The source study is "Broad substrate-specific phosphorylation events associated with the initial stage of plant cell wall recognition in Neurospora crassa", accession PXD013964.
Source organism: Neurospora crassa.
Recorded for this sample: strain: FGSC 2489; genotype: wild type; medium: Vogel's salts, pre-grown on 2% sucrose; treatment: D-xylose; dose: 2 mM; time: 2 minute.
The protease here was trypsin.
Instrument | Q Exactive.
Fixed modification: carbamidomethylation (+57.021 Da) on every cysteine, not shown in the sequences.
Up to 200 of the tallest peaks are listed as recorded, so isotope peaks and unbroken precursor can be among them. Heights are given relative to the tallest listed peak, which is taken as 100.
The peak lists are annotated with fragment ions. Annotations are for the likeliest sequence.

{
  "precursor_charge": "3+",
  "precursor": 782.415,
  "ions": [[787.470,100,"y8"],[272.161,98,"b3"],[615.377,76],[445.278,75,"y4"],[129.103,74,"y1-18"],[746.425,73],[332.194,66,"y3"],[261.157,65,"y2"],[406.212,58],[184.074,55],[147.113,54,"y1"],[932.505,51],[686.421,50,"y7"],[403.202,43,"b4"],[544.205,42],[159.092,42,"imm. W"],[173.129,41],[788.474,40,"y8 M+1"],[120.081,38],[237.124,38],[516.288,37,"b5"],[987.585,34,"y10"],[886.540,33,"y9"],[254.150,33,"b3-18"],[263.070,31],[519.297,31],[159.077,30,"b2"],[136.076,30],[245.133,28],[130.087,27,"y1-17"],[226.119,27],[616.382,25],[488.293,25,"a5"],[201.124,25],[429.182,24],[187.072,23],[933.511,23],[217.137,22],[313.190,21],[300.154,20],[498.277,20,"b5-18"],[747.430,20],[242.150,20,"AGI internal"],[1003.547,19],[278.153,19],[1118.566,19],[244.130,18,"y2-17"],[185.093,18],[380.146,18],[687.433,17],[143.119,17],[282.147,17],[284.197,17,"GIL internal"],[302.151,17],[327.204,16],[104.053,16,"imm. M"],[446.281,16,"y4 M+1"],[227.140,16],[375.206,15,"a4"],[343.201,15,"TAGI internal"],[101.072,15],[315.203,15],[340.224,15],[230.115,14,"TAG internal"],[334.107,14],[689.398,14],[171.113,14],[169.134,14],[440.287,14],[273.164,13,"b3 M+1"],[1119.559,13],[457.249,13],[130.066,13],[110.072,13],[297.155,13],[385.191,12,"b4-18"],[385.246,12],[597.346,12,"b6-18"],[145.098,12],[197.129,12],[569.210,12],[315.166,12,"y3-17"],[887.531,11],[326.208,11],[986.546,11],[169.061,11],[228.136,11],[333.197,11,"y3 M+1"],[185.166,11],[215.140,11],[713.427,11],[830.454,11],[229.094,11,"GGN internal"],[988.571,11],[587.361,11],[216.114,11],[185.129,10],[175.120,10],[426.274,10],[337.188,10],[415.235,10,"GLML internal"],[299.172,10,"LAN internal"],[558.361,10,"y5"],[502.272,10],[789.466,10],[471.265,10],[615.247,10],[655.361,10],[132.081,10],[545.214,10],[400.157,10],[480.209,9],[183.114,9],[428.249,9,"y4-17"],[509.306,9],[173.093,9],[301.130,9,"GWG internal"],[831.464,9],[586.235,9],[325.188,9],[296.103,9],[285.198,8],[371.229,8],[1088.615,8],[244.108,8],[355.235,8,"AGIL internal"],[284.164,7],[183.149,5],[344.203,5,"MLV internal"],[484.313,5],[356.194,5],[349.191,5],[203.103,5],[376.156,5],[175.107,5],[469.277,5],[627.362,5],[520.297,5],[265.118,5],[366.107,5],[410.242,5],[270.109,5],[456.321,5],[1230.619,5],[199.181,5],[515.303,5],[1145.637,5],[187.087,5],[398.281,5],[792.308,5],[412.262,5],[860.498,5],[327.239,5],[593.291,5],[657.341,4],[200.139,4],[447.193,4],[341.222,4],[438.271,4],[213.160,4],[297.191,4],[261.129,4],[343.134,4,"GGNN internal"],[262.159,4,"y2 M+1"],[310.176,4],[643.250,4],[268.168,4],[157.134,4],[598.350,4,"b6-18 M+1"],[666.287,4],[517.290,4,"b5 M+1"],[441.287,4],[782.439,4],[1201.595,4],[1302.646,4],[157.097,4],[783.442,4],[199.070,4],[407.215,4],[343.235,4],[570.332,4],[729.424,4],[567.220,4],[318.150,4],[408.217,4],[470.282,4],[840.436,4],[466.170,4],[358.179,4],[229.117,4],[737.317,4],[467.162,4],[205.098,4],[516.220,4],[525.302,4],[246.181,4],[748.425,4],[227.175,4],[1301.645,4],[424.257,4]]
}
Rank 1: TGLMLVGWGGNNGTTVTAGILANK
Estimated confidence: almost certain, 99%
Alternatives: -
Molecular formula: C102H169N29O32S
Monoisotopic mass: 2344.2209 Da
Bonds covered: 13 of 23
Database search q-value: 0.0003
Source protein: inositol-3-phosphate synthase (inl, Q1K6Y9)
Neutral mass: 2344.223 Da
Order not fixed by the main ion series: T1-G2, V6-T14, A18-G19